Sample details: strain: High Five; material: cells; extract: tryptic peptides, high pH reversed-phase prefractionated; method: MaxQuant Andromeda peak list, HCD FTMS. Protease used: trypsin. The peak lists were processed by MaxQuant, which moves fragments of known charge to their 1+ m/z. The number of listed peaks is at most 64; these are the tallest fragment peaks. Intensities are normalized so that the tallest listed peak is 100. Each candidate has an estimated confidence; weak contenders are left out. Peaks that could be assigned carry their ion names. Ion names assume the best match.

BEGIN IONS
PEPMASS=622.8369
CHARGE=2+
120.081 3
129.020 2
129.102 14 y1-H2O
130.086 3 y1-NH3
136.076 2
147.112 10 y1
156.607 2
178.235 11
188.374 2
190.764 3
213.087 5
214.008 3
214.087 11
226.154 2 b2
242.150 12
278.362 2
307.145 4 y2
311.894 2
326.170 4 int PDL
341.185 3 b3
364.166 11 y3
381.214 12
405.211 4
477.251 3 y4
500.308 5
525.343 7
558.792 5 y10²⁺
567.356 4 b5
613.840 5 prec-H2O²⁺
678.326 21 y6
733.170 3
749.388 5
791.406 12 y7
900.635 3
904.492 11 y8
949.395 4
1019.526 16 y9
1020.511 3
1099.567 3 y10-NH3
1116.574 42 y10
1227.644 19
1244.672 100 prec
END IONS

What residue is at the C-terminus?
K = lysine.

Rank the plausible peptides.
#1 KPDLISNLGC[Carbamidomethyl]K (confidence 0.99)

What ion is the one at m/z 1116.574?
m/z: 1116.574 | Ion: y10 | Description: the last 10 residues (PDLISNLGCK), charge 1+

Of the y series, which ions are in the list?
y1, y2, y3, y4, y6, y7, y8, y9 and y10.

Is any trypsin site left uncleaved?
None present.